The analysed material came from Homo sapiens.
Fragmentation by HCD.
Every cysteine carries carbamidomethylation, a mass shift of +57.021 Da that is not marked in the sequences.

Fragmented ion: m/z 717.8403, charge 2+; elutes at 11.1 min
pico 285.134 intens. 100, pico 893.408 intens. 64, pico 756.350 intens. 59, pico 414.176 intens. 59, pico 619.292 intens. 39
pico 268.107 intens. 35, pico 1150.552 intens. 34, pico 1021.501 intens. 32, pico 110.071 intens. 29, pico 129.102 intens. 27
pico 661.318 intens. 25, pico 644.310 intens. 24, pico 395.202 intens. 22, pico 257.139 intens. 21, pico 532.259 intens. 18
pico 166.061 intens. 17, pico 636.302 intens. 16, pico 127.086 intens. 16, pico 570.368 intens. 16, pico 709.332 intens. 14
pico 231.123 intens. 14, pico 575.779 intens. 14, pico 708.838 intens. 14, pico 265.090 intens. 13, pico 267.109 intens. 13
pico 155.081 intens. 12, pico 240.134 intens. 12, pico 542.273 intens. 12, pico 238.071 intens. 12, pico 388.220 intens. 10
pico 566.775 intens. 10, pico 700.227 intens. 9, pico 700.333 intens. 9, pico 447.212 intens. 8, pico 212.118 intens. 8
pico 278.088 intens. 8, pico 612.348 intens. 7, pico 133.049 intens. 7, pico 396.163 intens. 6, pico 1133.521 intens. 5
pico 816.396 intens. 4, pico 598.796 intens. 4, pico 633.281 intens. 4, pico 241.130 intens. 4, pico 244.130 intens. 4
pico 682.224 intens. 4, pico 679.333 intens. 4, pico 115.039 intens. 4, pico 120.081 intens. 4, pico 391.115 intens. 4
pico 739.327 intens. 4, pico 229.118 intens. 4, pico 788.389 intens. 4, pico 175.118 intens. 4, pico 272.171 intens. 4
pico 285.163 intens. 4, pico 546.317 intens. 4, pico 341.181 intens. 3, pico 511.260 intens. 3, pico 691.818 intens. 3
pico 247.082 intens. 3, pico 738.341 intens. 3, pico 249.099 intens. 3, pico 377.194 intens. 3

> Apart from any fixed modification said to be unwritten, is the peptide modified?
Modifications to report: none.

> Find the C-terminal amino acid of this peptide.
Tyrosine (Y).

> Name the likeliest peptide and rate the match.
FHEKHHSHRGY - 99%

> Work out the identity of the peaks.
y3: 395.202
y4: 532.259
y5: 619.292
y6: 756.350
y7: 893.408
y7^2+: 447.212
y8: 1021.501
y8^2+: 511.260
y9: 1150.552
y9^2+: 575.779
y10^2+: 644.310
b2: 285.134
b3: 414.176
b4: 542.273
b5: 679.333
b6: 816.396
b9^2+: 598.796
y3-H2O: 377.194
y6-H2O: 738.341
y6-NH3: 739.327
y9-NH3: 1133.521
y9-H2O^2+: 566.775
b3-H2O: 396.163
b5-H2O: 661.318
a2: 257.139
prec-H2O^2+: 708.838
prec-NH3^2+: 709.332
internal HE-H2O: 249.099
internal HE: 267.109
H immonium: 110.071
F immonium: 120.081

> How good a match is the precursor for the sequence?
The expected m/z is 717.8423, making the error -2.8 ppm.

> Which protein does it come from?
Histatin-3 (HTN3, P15516), residues 33 to 43.

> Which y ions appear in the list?
y3, y4, y5, y6, y7, y8, y9 and y10.

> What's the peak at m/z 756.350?
The ion y6 accounts for m/z 756.350: the last 6 residues (HSHRGY), charge 1+.